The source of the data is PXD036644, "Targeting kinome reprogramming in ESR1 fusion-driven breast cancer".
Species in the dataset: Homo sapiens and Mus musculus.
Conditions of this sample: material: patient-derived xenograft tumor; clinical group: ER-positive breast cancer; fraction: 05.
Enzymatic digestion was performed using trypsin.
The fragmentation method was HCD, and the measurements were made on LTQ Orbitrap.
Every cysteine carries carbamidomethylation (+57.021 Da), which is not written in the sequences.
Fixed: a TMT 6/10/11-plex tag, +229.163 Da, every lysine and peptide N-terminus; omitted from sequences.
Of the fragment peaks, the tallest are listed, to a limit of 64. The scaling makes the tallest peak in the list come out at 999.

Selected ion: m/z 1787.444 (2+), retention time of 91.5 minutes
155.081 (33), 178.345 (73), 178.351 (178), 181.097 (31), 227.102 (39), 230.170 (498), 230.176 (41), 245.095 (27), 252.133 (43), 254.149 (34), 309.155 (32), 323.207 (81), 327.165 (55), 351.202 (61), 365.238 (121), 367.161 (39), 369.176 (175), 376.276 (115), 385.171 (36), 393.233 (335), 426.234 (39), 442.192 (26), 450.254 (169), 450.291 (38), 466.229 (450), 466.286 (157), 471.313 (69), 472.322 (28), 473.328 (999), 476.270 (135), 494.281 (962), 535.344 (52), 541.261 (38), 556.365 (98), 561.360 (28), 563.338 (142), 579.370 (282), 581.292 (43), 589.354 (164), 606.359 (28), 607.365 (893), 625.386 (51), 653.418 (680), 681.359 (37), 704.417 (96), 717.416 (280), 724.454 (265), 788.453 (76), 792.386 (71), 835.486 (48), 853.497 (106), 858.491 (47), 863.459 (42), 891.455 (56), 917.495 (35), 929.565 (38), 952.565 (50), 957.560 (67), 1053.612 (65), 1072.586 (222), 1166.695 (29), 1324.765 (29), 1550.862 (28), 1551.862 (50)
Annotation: 473.328 y2 | 494.281 b2 | 607.365 b3 | 653.418 y4-64 | 230.170 cleaved tag | 466.229 internal-PPGVD | 393.233 b1 | 579.370 a3 | 717.416 y4 | 724.454 y5-64 | 1072.586 b8 | 369.176 internal-PGVD | 589.354 b3-18 | 466.286 a2 | 476.270 b2-18 | 365.238 a1 | 376.276 y1 | 853.497 y6-64 | 556.365 y3-64 | 704.417 b4 | 788.453 y5 | 957.560 b7 | 1053.612 y8-64 | 351.202 internal-PPGV | 327.165 internal-PTQ | 1551.862 y13-64 iso1 | 952.565 y7-64 | 858.491 b6 | 252.133 internal-PPG | 227.102 internal-PE | 426.234 internal-PTQV | 929.565 a7 | 385.171 internal-PEGT | 917.495 y6 | 254.149 internal-PGV | 155.081 internal-PG | 309.155 internal-PTQ-18 | 1166.695 y9-64 | 1324.765 y11-64 | 1550.862 y13-64 | 245.095 internal-PM[+15.9949] | 442.192 internal-DPTQ
Proposed sequence: YTLPPGVDPTQVSSSLSPEGTLTVEAPM[+15.9949]PK isolated at M+1 [moderate] or YTLPPGVDPTQVSSSLSPEGTLTVEAP[+15.9949]MPK isolated at M+1 [very low]
The site of the modification is ambiguous.
Protein's organism: Homo sapiens